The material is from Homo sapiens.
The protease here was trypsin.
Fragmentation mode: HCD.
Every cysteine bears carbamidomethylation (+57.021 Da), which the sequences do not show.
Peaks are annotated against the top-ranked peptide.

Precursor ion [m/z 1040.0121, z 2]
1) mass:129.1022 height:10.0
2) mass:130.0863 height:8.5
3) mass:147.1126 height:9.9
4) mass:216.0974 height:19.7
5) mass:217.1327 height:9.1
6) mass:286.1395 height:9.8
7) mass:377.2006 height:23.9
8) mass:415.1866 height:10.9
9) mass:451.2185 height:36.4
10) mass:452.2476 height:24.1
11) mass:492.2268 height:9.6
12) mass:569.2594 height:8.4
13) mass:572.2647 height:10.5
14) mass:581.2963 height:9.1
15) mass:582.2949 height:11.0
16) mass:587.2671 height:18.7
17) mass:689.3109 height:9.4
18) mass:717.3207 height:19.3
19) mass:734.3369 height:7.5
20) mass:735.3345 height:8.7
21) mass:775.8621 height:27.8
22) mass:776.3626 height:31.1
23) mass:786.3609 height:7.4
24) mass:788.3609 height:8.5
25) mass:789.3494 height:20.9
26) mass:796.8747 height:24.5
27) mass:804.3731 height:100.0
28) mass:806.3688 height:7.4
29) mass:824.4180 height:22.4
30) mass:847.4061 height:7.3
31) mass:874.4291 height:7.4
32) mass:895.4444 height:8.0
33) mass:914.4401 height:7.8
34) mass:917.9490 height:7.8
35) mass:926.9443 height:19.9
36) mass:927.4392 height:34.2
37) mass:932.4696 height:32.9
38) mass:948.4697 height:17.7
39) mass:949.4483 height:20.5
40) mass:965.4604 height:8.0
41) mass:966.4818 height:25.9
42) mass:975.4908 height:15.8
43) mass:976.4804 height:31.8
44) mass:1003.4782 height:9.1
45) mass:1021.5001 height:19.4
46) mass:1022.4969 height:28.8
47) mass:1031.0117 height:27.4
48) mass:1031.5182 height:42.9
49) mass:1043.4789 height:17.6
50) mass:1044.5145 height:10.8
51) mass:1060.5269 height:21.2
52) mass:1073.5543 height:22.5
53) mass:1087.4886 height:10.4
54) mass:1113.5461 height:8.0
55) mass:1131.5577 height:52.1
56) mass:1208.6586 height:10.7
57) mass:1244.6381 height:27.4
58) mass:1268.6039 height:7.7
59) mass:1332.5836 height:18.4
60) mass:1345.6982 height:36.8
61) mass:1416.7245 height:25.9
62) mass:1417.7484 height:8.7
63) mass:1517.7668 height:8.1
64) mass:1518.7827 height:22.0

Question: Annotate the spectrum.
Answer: 129.1022 is y1-H2O, 130.0863 is y1-NH3, 147.1126 is y1, 216.0974 is int SQ, 217.1327 is a2, 286.1395 is int PST, 377.2006 is y3, 492.2268 is y4, 587.2671 is int PSTETA, 689.3109 is y6-H2O, 734.3369 is b7, 786.3609 is y7-H2O, 804.3731 is y7, 874.4291 is y16²⁺, 914.4401 is y8-H2O, 917.9490 is y17²⁺, 932.4696 is y8, 948.4697 is b9, 966.4818 is y18²⁺, 1031.0117 is precursor-H2O²⁺, 1031.5182 is precursor-NH3²⁺, 1060.5269 is y9, 1113.5461 is y10-H2O, 1131.5577 is y10, 1244.6381 is y11, 1345.6982 is y12, 1416.7245 is y13, 1517.7668 is y14

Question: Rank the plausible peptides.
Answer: FPSTETATLAQKPSQDTEK [99%]

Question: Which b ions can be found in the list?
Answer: b7 and b9.

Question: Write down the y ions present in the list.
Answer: y1, y3, y4, y7, y8, y9, y10, y11, y12, y13, y14, y16, y17 and y18.

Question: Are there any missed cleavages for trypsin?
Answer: The peptide contains none.

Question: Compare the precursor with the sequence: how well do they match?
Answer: Calculated m/z: 1040.0157; error: -3.4 ppm.